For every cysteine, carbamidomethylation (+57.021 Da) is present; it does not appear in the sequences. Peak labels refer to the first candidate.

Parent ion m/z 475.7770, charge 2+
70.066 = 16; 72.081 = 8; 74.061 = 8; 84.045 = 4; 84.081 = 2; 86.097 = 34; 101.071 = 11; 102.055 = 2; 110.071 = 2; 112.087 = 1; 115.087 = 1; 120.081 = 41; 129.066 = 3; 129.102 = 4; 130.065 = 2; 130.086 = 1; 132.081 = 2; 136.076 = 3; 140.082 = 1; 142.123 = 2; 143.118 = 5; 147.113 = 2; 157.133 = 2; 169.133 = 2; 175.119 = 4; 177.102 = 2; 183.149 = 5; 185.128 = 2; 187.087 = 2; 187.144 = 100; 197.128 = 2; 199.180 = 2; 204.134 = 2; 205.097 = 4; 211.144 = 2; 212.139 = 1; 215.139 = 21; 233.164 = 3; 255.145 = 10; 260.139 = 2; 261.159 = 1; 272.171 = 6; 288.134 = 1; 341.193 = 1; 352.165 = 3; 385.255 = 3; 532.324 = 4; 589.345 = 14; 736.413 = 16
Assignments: y1 +R = 175.119; y2 +P = 272.171; y3 +L = 385.255; y4 +F = 532.324; y5 +G = 589.345; y6 +F = 736.413; b2 +TL = 215.139; y2-NH3 = 255.145; b2-H2O = 197.128; a1 = 74.061; a2 = 187.144; FG-CO internal = 177.102; LP-CO internal = 183.149; FG internal = 205.097; LP internal = 211.144; LF-CO internal = 233.164; LF internal = 261.159; FGF internal = 352.165; imm. P = 70.066; imm. L/I = 86.097; imm. R-NH3 = 112.087; imm. F = 120.081
Putative IDs:
#1 TLFGFLPR - 0.99
Molecular formula: C47H71N11O10 | Calculated mass: 949.5385 Da | Matched intensity: 81% | Bond coverage: 6 of 7 | From protein: Carbonic anhydrase (can, B6ELE8) | Protein positions: 132-139 | Organism: Aliivibrio salmonicida | Measured neutral mass: 949.539 Da | Residues whose order the peaks leave open: T1-L2

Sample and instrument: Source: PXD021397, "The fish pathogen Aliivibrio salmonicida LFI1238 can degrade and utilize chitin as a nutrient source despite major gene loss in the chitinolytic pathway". The sample analysed here came from Aliivibrio salmonicida LFI1238. The study tests whether the fish pathogen Aliivibrio salmonicida LFI1238 can degrade and use chitin despite gene decay in its chitinolytic pathway. Proteomics was done on cultures grown on beta-chitin as the sole carbon source, split into supernatant, cell pellet and substrate-bound fractions, to detect the chitinase and lytic polysaccharide monooxygenases. The sample: strain: LFI1238; medium: minimal medium with 1% beta-chitin as sole carbon source; time: mid-exponential phase. The protease here was trypsin. The instrument in this experiment was Q Exactive; ions were fragmented by HCD.